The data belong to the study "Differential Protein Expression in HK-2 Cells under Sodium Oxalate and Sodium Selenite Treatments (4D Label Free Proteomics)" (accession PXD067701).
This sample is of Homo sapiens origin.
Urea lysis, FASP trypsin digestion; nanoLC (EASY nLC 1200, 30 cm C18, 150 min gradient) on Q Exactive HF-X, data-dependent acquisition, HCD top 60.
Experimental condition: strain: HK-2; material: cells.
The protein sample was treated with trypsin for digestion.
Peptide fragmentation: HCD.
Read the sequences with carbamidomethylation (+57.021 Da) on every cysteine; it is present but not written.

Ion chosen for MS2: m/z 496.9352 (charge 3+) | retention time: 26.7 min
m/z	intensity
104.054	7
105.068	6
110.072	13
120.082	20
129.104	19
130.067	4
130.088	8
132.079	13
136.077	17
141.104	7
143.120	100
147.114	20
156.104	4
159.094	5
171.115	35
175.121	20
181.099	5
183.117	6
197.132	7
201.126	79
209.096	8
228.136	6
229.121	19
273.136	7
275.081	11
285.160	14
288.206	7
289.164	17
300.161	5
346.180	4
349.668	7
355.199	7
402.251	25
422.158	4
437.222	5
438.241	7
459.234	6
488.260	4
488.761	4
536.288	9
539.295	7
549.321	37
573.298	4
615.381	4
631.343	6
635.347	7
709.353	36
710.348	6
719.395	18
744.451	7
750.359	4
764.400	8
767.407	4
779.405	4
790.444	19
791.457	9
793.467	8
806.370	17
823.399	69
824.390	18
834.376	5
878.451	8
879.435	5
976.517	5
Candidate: DIAVNWAGGLHHAK (confidence 0.85); else anything else (confidence 0.15)
Mods: none | Chemical formula: C67H101N21O18 | Error: +13.7 ppm | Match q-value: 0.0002 | Source protein: Histone deacetylase 1 (HDAC1, Q13547) | Protein's organism: Homo sapiens | Termini: one end was not made by the enzyme
Annotation:
- 110.072: imm H
- 129.104: y1-H2O
- 130.088: y1-NH3
- 147.114: y1
- 159.094: imm W
- 201.126: a2
- 228.136: int GGL
- 229.121: b2
- 285.160: int AVN
- 300.161: b3
- 488.761: y9^2
- 719.395: y7
- 790.444: y8
- 976.517: y9